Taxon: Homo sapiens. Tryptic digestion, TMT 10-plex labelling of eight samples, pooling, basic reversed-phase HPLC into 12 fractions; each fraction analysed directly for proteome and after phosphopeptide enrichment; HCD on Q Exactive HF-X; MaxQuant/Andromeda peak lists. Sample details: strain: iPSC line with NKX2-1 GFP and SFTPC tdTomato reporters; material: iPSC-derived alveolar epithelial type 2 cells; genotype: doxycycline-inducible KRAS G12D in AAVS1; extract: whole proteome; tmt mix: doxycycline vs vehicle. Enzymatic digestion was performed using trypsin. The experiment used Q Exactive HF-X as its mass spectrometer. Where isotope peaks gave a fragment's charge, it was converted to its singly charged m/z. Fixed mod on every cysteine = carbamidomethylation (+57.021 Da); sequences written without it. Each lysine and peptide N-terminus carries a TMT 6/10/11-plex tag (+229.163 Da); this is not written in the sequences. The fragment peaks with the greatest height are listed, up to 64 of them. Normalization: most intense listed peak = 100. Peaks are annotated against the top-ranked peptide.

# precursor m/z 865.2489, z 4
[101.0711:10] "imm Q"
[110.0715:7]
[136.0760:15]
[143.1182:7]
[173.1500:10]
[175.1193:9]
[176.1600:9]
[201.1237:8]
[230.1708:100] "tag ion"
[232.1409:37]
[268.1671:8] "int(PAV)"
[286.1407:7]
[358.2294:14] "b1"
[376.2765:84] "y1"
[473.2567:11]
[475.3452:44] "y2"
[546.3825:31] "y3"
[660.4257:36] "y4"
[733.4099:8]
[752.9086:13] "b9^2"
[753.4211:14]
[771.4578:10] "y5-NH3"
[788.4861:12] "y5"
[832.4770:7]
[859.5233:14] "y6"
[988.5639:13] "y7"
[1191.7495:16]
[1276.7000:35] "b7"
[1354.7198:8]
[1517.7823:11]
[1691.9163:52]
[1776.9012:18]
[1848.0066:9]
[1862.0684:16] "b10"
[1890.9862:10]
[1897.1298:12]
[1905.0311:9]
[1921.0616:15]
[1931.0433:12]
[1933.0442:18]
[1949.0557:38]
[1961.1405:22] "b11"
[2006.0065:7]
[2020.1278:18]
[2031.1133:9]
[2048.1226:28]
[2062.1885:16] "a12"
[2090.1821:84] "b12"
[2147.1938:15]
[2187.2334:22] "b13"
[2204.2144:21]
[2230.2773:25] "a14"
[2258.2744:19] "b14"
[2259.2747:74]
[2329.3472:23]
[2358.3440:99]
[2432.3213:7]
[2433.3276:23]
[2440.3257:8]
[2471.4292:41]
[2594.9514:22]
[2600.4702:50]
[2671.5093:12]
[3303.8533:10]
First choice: QMSVKEDLDKVEPAVIEAQNAVK 0.99
PTMs: only the fixed ones
Molecular formula: C141[13C]16H265N33[15N]4O46S
Calculated monoisotopic mass: 3456.9673 Da
Mass error: -0.2 ppm
Explained intensity: 43%
From protein: Cytoplasmic dynein 1 heavy chain 1 (DYNC1H1, Q14204)
Location: 3275-3297
Precursor neutral mass: 3456.966 Da
Stretches of unproven order: M2-D7, L8-D9, V15-I16